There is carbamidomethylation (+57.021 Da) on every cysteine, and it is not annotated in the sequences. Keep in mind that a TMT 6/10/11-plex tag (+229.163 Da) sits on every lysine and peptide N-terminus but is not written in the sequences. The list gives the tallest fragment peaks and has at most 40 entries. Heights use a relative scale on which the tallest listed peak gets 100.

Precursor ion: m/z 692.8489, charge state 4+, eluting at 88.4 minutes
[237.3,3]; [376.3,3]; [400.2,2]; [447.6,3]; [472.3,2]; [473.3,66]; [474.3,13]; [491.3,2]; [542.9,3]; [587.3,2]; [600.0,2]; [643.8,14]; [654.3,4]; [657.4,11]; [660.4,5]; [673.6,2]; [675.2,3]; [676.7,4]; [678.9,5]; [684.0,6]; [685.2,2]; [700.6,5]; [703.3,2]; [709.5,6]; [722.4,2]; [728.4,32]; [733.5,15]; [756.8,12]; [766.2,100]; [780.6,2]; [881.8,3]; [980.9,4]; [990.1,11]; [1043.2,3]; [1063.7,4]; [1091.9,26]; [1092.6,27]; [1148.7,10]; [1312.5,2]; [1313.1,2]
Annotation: y(2)++ (237.3), y(1) (376.3), y(2) (473.3), y(2) isotope (474.3), b(6)++ (542.9), b(1) (587.3), b(8)++ (643.8), y(10)-H2O++ (733.5), b(13)-H2O++ (980.9), b(13)++ (990.1), b(15)-H3PO4++ (1043.2), b(14)++ (1063.7), y(17)++ or b(15)++ (1091.9), b(16)++ (1148.7)
Sequences that fit:
1) KVVEAVNSDS(+79.97)DS(+79.97)EFGIPK [45%]
2) KVVEAVNS(+79.97)DS(+79.97)DSEFGIPK [40%]
3) KVVEAVNS(+79.97)DSDS(+79.97)EFGIPK [15%]
Protein match: DNA topoisomerase 2-beta (TOP2B, Q02880)
Residues: 1515-1532
Protein's organism: Homo sapiens
Measured neutral mass: 2767.366 Da

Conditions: Sample organism: Homo sapiens. Sample details: strain: HEK293T; material: cells; extract: phosphopeptide enrichment (Fe-NTA); fraction: 5. The proteins underwent trypsin digestion. Instrument = Orbitrap Fusion Lumos; fragmentation = CID. MS2 resolution: low (0.5 m/z tolerance).